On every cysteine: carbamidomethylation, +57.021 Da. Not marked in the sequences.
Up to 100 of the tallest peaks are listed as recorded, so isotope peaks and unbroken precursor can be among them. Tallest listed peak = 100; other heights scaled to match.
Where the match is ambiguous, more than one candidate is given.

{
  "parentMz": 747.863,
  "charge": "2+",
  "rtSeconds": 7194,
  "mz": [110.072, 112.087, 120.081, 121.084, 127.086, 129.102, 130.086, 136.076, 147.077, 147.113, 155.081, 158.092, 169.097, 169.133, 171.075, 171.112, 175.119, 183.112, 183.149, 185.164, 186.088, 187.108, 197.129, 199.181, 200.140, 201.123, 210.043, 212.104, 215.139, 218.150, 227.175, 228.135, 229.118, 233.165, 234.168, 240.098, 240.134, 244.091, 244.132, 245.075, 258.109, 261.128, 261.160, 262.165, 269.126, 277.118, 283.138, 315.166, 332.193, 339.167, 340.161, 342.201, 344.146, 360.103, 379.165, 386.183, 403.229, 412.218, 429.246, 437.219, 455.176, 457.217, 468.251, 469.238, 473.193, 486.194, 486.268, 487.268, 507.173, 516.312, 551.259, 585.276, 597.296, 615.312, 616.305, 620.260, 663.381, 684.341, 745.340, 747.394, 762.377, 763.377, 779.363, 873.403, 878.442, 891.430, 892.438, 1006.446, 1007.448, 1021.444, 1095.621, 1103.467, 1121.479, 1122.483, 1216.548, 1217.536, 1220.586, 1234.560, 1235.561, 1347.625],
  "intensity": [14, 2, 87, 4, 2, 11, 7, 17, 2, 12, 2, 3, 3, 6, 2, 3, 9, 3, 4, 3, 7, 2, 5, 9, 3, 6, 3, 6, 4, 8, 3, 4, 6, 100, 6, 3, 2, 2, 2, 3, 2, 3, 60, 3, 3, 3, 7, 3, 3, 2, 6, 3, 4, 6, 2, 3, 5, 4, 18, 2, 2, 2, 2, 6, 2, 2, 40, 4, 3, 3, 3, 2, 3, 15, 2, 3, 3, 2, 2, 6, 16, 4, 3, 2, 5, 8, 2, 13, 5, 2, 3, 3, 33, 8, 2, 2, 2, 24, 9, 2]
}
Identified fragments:
120.08,Imm-F
121.08,Imm-F 13C
127.09,internal GP-CO
129.10,y1-H2O
130.09,y1-NH3
147.11,y1
155.08,internal GP
158.09,internal NA-CO
186.09,internal NA
199.18,internal LI-CO
200.14,y2-H2O
201.12,y2-NH3
212.10,internal PN
218.15,y2
227.18,internal LI
229.12,internal ID
233.17,a2
234.17,a2 13C
245.08,internal DE
261.16,b2
262.17,b2 13C
269.13,internal GPN
277.12,internal EF
283.14,internal PNA
315.17,y3-NH3
332.19,y3
340.16,internal GPNA
342.20,internal LID
344.15,internal IDD
360.10,internal DDE
412.22,y4-NH3
429.25,y4
469.24,y5-NH3
486.27,y5
487.27,y5 13C
507.17,internal DDEF
597.30,y6-H2O
615.31,y6
762.38,y7
763.38,y7 13C
873.40,y8-H2O
891.43,y8
892.44,y8 13C
1006.45,y9
1007.45,y9 13C
1103.47,y10-H2O
1121.48,y10
1122.48,y10 13C
1216.55,y11-H2O
1217.54,y11-NH3
1234.56,y11
1235.56,y11 13C
Putative IDs:
1. FLIDDEFEGPNAK 0.99
Mods: none
Formula: C68H99N15O23
Theoretical neutral mass: 1493.7038 Da
Share of listed intensity explained: 78%
Source protein: Chitin-binding domain protein cbd-1 (cbd-1, O45599)
Protein positions: 480-492
Organism: Caenorhabditis elegans

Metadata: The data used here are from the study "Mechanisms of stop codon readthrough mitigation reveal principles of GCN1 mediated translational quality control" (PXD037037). Species in the dataset: Caenorhabditis elegans and Homo sapiens. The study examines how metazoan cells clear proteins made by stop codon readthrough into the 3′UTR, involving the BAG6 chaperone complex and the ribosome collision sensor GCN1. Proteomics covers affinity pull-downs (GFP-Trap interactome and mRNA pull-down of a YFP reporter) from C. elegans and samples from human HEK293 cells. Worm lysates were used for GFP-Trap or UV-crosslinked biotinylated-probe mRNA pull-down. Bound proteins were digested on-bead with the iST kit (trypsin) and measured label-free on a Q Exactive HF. The peptides come from proteins digested with trypsin. Spectra from Q Exactive HF, fragmentation method HCD.